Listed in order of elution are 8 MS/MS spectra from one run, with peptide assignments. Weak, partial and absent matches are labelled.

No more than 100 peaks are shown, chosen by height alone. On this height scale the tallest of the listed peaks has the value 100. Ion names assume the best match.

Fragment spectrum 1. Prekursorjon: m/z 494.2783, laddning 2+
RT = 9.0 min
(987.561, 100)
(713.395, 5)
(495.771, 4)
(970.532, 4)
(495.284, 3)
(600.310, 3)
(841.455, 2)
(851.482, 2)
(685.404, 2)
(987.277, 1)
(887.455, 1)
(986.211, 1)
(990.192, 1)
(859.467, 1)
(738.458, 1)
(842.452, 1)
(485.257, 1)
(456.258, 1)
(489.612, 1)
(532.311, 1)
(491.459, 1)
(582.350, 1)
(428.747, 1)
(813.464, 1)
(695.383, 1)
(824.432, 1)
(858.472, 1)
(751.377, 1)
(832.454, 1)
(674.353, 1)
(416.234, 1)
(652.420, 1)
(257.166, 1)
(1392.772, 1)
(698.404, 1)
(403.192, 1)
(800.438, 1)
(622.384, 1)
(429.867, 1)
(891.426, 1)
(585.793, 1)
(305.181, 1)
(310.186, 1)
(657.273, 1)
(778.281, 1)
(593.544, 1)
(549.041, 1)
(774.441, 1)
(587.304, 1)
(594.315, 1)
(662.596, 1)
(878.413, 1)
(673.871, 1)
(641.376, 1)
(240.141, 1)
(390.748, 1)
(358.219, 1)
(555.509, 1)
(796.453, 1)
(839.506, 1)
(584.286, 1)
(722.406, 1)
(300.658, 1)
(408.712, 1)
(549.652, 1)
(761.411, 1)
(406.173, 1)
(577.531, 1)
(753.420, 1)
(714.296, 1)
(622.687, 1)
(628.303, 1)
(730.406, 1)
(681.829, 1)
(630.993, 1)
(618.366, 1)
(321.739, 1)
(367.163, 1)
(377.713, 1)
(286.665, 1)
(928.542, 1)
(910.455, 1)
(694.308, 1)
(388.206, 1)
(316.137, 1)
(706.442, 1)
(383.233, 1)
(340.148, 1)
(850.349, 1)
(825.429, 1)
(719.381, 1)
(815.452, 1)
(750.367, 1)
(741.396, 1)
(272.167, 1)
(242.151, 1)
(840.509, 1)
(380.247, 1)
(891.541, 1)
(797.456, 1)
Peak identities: nothing assigned
Interpretation: unidentified

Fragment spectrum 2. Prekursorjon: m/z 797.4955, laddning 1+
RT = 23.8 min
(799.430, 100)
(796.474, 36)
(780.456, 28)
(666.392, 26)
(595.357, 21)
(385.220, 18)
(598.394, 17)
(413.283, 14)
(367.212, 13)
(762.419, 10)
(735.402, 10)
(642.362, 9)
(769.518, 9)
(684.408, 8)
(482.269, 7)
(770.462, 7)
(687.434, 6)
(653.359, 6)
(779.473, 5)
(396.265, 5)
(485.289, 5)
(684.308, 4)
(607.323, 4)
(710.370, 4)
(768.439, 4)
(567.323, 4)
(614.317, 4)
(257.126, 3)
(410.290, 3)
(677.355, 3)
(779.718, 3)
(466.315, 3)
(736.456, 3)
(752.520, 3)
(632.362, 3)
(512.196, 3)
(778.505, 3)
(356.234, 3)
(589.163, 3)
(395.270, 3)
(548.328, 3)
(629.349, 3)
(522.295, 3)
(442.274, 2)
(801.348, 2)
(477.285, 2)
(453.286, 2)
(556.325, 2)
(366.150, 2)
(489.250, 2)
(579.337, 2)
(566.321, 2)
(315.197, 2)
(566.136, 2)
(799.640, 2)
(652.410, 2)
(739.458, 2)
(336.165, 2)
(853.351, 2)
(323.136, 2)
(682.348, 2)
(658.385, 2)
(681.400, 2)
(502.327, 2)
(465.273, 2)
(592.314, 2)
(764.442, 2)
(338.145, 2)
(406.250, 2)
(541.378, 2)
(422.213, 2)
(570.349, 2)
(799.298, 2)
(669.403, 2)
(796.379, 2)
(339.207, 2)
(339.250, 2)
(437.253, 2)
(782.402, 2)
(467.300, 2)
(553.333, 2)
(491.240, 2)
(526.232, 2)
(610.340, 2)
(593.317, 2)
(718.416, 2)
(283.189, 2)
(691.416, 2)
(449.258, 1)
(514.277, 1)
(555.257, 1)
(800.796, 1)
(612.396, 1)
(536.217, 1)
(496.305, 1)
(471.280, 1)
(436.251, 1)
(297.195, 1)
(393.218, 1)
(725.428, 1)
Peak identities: 413.283 is y4; 541.378 is y5 +K; 598.394 is y6 +G; 257.126 is b3 +AQG; 385.220 is b4 +K; 482.269 is b5 +P; 595.357 is b6 +L; 666.392 is b7 +A; 395.270 is y4-18; 367.212 is b4-18; 779.473 is p-18; 780.456 is p-17; 396.265 is int(GKPL)
Interpretation: AQGKPLAL (probable)
Mods: none; Formula: C36H64N10O10; Error: +9.4 ppm; Bonds covered: 6 of 7; Taxon: Homo sapiens

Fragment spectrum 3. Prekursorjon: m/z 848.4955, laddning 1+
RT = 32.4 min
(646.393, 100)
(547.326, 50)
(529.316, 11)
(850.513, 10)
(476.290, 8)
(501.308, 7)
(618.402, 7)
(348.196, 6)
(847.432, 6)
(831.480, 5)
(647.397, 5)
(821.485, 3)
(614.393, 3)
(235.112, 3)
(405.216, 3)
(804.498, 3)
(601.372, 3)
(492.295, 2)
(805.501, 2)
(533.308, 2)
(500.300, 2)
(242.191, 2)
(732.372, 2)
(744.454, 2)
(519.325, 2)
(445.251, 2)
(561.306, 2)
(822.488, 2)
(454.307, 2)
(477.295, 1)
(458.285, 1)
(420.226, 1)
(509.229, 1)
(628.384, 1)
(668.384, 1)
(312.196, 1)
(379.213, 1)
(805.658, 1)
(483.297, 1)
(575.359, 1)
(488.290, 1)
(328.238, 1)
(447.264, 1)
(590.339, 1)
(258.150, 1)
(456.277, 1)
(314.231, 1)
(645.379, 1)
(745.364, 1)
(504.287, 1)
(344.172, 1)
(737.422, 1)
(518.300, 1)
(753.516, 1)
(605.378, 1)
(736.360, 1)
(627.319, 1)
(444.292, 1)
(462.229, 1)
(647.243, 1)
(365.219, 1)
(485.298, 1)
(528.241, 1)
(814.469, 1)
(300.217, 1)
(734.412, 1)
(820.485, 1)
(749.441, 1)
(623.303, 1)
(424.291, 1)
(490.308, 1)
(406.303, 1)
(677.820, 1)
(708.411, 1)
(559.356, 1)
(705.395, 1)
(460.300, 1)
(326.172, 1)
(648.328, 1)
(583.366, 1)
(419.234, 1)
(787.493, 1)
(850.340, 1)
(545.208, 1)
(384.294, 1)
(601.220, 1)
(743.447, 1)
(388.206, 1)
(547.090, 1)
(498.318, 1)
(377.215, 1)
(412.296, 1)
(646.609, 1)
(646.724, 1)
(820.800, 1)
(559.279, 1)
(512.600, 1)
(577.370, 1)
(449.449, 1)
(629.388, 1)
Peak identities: 501.308 is y5; 614.393 is y6 +L; 235.112 is b2 +SF; 348.196 is b3 +L; 476.290 is b4 +K; 547.326 is b5 +A; 646.393 is b6 +V; 743.447 is b7 +P; 483.297 is y5-18; 458.285 is b4-18; 529.316 is b5-18; 628.384 is b6-18; 618.402 is a6; 831.480 is p-17; 242.191 is int(LK); 412.296 is int(LKAV); 460.300 is int(FLKA); 477.295 is b4 iso1; 629.388 is b6-18 iso1
Interpretation: SFLKAVPS (probable)
Mods: none; Formula: C40H65N9O11; Error: +9.3 ppm; Bonds covered: 6 of 7; Taxon: Homo sapiens

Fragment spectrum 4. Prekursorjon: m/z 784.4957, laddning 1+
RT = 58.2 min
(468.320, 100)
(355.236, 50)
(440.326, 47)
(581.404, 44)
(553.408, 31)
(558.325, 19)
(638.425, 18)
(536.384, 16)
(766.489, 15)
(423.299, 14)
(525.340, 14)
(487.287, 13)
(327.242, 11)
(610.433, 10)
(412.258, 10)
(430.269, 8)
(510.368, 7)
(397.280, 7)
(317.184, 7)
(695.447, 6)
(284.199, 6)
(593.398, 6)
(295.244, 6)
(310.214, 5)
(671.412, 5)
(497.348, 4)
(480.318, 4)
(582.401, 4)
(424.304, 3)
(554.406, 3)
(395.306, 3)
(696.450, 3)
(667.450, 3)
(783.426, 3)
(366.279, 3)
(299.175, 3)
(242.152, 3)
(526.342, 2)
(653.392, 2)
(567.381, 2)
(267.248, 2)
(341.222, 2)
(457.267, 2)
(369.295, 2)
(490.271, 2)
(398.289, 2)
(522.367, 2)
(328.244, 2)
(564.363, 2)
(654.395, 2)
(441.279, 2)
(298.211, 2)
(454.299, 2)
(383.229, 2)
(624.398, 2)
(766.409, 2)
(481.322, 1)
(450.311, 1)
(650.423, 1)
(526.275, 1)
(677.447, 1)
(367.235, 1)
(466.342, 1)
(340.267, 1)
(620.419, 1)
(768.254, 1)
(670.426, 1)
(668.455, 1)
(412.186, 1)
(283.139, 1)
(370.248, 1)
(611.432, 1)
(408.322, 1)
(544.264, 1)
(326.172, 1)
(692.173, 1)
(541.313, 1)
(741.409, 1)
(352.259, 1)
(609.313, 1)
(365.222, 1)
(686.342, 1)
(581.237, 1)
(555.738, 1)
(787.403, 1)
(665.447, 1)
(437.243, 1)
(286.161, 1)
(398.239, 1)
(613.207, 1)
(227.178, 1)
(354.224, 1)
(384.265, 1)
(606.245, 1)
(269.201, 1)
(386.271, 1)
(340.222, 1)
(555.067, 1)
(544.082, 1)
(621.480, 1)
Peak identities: 317.184 is y4; 430.269 is y5 +L; 487.287 is y6 +G; 558.325 is y7 +A; 671.412 is y8 +L; 227.178 is b2 +LL; 298.211 is b3 +A; 355.236 is b4 +G; 468.320 is b5 +L; 581.404 is b6 +I; 638.425 is b7 +G; 695.447 is b8 +G; 299.175 is y4-18; 450.311 is b5-18; 620.419 is b7-18; 677.447 is b8-18; 327.242 is a4; 440.326 is a5; 553.408 is a6; 610.433 is a7; 667.450 is a8; 766.489 is p-18; 242.152 is int(LAG); 284.199 is int(GLI); 341.222 is int(GLIG); 328.244 is a4 iso1; 554.406 is a6 iso1; 582.401 is b6 iso1; 611.432 is a7 iso1; 668.455 is a8 iso1; 696.450 is b8 iso1
Interpretation: LLAGLIGGA (probable); alternatively LLAGLLGGA (outside chance)
The I/L forms fit the peaks equally well.
Mods: none; Formula: C36H65N9O10; Error: +3.8 ppm; Bonds covered: 8 of 8

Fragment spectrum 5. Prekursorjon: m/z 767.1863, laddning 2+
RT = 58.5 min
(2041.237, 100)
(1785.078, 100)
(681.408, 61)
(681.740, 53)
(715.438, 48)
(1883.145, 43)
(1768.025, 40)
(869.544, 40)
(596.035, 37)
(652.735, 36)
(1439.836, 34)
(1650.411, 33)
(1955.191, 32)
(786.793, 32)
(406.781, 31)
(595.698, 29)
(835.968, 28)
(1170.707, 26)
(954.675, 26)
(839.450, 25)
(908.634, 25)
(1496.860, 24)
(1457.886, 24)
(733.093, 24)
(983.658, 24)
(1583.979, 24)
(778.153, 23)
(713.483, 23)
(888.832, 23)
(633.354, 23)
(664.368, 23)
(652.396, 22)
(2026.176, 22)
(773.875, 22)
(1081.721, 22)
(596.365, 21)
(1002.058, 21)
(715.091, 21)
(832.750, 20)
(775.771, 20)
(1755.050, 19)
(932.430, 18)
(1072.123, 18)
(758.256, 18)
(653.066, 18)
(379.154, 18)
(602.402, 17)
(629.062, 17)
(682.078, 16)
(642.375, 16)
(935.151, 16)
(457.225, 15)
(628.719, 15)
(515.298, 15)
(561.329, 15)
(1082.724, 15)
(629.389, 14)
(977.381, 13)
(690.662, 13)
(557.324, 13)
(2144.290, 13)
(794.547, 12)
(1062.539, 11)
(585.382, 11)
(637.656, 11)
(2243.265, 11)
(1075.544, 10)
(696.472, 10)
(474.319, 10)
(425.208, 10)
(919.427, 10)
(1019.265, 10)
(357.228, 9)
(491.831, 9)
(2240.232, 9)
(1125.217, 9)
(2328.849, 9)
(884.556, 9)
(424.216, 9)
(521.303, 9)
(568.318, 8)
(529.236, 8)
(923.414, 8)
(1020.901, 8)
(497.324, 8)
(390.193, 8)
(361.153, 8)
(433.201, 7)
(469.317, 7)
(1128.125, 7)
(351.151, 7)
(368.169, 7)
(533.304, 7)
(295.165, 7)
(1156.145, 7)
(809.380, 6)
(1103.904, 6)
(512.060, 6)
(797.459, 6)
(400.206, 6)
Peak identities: nothing assigned
Interpretation: none found

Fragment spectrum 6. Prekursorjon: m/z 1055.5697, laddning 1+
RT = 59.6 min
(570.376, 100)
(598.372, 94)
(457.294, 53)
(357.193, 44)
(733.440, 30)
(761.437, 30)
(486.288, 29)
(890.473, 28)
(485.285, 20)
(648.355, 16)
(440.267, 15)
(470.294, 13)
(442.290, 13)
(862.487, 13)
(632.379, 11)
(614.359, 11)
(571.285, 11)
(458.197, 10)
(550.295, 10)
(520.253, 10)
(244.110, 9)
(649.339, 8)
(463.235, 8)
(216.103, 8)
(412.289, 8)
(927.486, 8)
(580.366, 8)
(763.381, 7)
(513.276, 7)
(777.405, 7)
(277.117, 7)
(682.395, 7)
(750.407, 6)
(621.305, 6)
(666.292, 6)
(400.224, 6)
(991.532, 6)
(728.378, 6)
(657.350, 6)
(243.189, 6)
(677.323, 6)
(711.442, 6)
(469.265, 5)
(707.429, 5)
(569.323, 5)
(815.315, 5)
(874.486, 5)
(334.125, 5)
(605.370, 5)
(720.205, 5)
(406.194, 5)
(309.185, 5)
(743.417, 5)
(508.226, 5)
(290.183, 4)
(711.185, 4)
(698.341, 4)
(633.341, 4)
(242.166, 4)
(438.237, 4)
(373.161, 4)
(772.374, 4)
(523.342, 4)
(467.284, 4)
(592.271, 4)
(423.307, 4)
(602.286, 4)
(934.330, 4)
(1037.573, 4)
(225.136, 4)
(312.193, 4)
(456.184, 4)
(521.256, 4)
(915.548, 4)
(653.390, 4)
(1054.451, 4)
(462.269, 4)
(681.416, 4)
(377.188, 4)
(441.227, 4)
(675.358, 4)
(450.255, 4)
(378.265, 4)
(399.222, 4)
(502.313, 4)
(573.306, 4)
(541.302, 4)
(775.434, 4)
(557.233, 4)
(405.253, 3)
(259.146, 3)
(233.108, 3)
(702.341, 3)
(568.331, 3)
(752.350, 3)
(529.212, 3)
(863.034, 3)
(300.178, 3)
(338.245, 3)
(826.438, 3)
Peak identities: 458.197 is y3 +YEF; 571.285 is y4 +I; 927.486 is y7 +LGW; 485.285 is b4; 598.372 is b5 +I; 761.437 is b6 +Y; 890.473 is b7 +E; 277.117 is y2-18; 467.284 is b4-18; 580.366 is b5-18; 743.417 is b6-18; 457.294 is a4; 570.376 is a5; 733.440 is a6; 862.487 is a7; 1037.573 is p-18; 357.193 is int(LGW); 406.194 is int(IYE); 463.235 is int(WIY); 520.253 is int(GWIY); 592.271 is int(WIYE); 521.256 is int(GWIY) iso1
Interpretation: KLGWIYEF (probable)
Mods: none; Formula: C54H74N10O12; Error: +12.9 ppm; Bonds covered: 5 of 7; Taxon: Homo sapiens

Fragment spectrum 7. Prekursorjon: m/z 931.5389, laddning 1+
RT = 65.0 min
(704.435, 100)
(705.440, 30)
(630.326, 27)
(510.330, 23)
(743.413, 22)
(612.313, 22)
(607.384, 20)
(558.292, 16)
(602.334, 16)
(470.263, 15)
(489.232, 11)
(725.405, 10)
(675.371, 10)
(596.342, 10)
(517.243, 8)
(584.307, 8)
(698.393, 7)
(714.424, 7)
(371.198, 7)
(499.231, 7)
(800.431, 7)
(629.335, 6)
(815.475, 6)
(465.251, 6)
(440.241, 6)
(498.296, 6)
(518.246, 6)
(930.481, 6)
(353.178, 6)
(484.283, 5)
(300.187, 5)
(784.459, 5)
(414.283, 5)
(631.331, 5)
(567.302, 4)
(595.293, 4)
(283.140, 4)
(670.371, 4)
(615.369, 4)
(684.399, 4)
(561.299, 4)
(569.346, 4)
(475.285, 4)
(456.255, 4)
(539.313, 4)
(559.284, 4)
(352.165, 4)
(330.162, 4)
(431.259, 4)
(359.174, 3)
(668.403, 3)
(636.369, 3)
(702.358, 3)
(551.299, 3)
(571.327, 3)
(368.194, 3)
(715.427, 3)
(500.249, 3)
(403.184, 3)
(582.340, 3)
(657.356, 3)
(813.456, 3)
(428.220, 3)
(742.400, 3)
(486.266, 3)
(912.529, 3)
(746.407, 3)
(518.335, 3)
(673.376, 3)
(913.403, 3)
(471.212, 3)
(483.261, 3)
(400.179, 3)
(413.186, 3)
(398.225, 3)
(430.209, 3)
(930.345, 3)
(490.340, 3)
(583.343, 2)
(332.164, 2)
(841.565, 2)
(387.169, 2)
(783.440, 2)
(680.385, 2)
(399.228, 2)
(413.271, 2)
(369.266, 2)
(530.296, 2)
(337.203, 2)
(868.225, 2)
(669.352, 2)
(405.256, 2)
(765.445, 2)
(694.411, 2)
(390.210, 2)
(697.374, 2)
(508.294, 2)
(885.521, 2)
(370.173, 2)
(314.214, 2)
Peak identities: 784.459 is y8; 359.174 is b3 +FPN; 430.209 is b4 +A; 517.243 is b5 +S; 630.326 is b6 +L; 743.413 is b7 +I; 800.431 is b8 +G; 670.371 is y7-17; 413.186 is b4-17; 499.231 is b5-18; 612.313 is b6-18; 725.405 is b7-18; 602.334 is a6; 283.140 is int(PNA); 314.214 is int(SLI); 370.173 is int(PNAS); 483.261 is int(PNASL); 596.342 is int(PNASLI); 631.331 is b6 iso1
Interpretation: FPNASLIGL (probable)
Mods: none; Formula: C44H70N10O12; Error: +15.2 ppm; Bonds covered: 7 of 8; Taxon: Homo sapiens
Another precursor seems to contribute: LLPPPPLLA, charge 1, m/z 930.61; its peaks: 413.271 is y4; 510.330 is y5; 518.335 is b5; 607.384 is y6; 704.435 is y7; 841.565 is b8

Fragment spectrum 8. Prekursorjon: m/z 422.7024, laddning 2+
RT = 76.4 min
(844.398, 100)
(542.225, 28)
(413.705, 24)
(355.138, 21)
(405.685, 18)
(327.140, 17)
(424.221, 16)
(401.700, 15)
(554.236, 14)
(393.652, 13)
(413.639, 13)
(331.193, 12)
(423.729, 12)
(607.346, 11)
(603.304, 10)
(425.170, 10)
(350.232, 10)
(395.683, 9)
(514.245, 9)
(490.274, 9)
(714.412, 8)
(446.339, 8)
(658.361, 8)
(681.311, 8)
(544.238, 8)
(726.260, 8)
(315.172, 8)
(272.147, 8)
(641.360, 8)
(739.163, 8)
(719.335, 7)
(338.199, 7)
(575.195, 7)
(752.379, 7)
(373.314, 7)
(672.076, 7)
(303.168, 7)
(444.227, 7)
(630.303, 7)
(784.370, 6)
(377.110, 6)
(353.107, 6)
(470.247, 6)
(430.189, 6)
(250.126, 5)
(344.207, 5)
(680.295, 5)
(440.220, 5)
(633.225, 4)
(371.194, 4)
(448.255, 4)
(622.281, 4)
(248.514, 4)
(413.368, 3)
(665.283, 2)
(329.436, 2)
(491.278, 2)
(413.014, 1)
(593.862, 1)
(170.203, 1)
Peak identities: nothing assigned
Interpretation: unidentified

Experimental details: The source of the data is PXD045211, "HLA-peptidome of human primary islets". Sample species: Homo sapiens. The study asks how interferon-alpha changes the HLA class I peptide repertoire presented by pancreatic beta cells, relevant to type 1 diabetes. This dataset holds the validation arm: HLA-I-bound peptides eluted from untreated primary human islet preparations from two non-diabetic donors, each injected twice. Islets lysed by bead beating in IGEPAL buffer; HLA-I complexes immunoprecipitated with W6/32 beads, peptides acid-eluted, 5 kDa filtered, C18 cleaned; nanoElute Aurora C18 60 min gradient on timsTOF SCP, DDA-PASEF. The sample: material: pancreatic islets; clinical group: non-diabetic donor; treatment: none (untreated); extract: HLA class I-bound peptides (W6/32 immunoprecipitation). No protease step here; the peptides were measured undigested. The spectra were recorded on timsTOF SCP.